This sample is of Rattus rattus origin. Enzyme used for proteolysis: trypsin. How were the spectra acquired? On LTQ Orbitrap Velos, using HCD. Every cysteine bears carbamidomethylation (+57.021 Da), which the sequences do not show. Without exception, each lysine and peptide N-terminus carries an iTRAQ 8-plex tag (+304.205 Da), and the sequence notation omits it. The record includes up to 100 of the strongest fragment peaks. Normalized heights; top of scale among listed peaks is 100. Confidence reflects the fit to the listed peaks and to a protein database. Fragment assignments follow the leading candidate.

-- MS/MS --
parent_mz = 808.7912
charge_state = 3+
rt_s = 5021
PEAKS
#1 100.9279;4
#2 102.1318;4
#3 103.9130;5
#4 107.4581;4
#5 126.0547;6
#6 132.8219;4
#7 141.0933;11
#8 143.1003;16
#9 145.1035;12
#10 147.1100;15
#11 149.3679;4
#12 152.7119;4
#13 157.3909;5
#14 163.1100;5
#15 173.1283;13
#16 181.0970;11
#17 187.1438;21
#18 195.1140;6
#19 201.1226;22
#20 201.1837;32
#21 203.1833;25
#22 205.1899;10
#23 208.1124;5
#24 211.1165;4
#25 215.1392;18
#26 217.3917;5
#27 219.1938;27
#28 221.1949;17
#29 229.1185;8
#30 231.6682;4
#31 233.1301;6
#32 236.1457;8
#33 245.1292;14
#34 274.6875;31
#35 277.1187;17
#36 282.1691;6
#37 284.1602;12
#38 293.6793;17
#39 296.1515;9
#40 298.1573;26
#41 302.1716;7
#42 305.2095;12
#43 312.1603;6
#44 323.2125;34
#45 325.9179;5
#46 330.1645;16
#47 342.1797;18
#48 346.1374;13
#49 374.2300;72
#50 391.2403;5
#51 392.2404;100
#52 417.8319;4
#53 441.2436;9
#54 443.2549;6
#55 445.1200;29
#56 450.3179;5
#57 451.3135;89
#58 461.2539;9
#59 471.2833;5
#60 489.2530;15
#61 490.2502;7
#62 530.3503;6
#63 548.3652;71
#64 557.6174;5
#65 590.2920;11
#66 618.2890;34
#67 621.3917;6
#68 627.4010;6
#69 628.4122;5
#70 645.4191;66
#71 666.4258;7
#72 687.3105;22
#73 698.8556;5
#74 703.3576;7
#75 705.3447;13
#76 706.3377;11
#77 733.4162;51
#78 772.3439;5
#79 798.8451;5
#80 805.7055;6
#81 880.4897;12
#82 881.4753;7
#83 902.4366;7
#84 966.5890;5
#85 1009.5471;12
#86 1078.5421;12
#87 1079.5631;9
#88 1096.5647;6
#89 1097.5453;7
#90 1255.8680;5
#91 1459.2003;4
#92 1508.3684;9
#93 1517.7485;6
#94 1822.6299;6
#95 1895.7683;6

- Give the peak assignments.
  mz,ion
451.31,y1
548.37,y2
274.69,y2++
645.42,y3
323.21,y3++
392.24,b1
733.42,b4
880.49,b5
1009.55,b6
1096.56,b7
530.35,y2-H2O
627.40,y3-H2O
471.28,b2-H2O
1078.54,b7-H2O
284.16,int(SLT-H2O)
302.17,int(SLT)
330.16,int(ESL)
342.18,int(PPF)
489.25,int(PPFF)
618.29,int(PPFFE)
305.21,cleaved tag
490.25,int(PPFF) iso1
628.41,y3-H2O iso1
1079.56,b7-H2O iso1

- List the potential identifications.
  SPPFFESLTLDLQPPK
P(correct): 99%

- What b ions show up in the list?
  b1, b4, b5, b6 and b7.

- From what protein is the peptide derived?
  Cytoplasmic aconitate hydratase (Aco1, Q63270, Rattus norvegicus), residues 645 to 660.